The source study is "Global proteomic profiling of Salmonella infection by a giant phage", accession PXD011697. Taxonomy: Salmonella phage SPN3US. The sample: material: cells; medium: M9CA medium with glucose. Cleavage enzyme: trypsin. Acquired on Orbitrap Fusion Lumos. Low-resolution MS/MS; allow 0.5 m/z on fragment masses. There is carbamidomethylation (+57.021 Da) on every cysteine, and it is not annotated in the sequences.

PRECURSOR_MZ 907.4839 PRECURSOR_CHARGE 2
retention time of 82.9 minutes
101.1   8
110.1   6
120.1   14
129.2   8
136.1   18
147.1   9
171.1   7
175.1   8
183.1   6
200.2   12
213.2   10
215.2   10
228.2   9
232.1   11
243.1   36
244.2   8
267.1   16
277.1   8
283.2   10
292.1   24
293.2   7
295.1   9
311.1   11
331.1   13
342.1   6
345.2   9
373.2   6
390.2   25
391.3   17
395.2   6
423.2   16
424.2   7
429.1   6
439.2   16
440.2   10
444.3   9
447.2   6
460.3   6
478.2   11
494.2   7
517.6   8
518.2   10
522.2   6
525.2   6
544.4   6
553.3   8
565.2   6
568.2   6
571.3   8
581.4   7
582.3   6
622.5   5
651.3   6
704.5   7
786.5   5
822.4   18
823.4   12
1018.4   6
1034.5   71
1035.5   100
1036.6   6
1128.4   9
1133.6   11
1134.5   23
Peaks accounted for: {"immonium H": 110.1, "immonium F": 120.1, "immonium Y": 136.1, "y1": 175.1, "a2 or y2-NH3": 215.2, "y2": 232.1, "b2": 243.1, "y3": 331.1, "b3": 390.2, "y4": 444.3, "y9(2+)": 518.2, "a4": 525.2, "b4": 553.3, "y5": 581.4, "y13(2+)": 786.5, "y7": 822.4, "y7 isotope": 823.4, "y9": 1034.5, "y10": 1133.6}
Best match: LEFYQVPDLQHIVGR (confidence 99%)
Mods: none; Monoisotopic mass: 1812.9523 Da; Share of listed intensity explained: 37%; Precursor neutral mass: 1812.953 Da; Residues the ladder does not order: L1-E2, P7-D8, L9-Q10